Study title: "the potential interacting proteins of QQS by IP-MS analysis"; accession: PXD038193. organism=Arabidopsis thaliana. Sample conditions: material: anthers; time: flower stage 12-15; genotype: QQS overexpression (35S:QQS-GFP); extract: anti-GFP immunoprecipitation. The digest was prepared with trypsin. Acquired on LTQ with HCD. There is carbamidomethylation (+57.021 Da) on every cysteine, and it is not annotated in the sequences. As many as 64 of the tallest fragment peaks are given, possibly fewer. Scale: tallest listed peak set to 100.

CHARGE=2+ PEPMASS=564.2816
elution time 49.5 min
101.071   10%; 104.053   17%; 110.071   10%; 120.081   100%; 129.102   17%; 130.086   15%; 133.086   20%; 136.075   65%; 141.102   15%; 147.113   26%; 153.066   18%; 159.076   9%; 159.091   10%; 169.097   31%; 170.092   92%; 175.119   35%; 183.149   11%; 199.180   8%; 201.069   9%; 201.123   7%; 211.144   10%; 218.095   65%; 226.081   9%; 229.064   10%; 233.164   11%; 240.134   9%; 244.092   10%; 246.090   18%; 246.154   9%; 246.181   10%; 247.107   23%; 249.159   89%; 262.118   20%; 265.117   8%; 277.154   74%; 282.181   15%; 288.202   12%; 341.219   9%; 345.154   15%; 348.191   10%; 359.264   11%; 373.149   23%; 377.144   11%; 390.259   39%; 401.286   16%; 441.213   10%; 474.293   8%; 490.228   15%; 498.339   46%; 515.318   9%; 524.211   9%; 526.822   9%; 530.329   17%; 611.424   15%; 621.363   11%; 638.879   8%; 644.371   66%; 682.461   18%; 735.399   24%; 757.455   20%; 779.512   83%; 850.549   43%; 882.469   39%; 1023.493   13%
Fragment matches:
y1	147.113
y2	246.181
y3	359.264
y4	474.293
y5	621.363
y6	735.399
y7	882.469
b2	246.090
y1-H2O	129.102
y1-NH3	130.086
b2-NH3	229.064
a2	218.095
int NFD	377.144
int NFDL	490.228
int FNFD	524.211
M immonium	104.053
F immonium	120.081
Rank 1: NMFNFDLVK
How sure: near certain, 99%
Not ruled out: -
Modified residues: none
Monoisotopic mass: 1126.5481 Da
Precursor error: +0.5 ppm
Bond coverage: 7 of 8
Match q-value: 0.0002
Order not fixed by the main ion series: N1-M2